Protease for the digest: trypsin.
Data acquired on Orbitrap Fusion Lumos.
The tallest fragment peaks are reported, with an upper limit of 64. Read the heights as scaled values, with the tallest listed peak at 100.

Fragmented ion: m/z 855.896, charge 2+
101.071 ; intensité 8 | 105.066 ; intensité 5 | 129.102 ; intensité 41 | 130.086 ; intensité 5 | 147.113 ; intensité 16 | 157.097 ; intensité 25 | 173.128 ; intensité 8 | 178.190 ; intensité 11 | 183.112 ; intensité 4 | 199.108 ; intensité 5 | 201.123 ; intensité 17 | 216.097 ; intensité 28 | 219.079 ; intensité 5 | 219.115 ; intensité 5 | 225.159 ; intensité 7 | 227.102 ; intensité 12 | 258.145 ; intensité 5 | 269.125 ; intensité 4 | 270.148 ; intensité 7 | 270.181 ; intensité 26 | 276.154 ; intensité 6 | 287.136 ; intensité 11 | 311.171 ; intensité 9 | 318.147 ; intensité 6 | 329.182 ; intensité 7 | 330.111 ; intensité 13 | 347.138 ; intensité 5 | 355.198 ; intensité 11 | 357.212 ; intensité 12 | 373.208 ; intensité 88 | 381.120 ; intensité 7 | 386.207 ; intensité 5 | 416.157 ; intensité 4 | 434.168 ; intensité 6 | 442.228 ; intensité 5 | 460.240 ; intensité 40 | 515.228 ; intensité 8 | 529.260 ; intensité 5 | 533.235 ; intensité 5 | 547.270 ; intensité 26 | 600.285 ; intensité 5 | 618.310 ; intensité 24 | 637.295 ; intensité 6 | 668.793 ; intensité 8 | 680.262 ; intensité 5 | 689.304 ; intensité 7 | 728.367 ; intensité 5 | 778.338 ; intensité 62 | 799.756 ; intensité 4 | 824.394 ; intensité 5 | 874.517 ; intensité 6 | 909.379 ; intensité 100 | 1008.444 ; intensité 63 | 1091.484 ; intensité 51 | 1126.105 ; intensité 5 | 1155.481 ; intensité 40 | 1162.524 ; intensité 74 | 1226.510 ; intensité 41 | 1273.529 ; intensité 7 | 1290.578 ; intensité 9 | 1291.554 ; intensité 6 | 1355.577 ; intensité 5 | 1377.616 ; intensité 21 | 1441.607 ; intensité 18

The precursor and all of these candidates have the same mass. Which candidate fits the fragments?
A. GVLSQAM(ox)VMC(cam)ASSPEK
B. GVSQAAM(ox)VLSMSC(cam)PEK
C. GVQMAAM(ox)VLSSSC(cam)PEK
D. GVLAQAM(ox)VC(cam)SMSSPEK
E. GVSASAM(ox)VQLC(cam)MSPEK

Answer: A
Ion matches (b and y): 15 for A, 5 for B, 5 for C, 8 for D and 5 for E.

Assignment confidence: 99%
Labelled peaks: Imm-Q 101.07, a2 129.10, y1-NH3 130.09, y1 147.11, b2 157.10, int. LS-CO 173.13, int. LS-H2O 183.11, int. PE-CO 199.11, int. LS 201.12, int. SQ 216.10, int. AM(ox) 219.08, int. PE 227.10, y2-H2O 258.15, int. SQA-H2O 269.13, b3 270.18, y2 276.15, int. SQA 287.14, int. LSQ-H2O 311.17, int. AM(ox)V 318.15, int. LSQ 329.18, int. QAM(ox) 347.14, y3-H2O 355.20, b4 357.21, y3 373.21, int. SQAM(ox) 434.17, y4-H2O 442.23, y4 460.24, y5-H2O 529.26, y5 547.27, y6 618.31, y12-H2O++ 668.79, y7 778.34, y8 909.38, y9 1008.44, y10-CH4SO 1091.48, y10 1155.48, y11-CH4SO 1162.52, y11 1226.51, y12-CH4SO 1290.58, y13-CH4SO 1377.62, y13 1441.61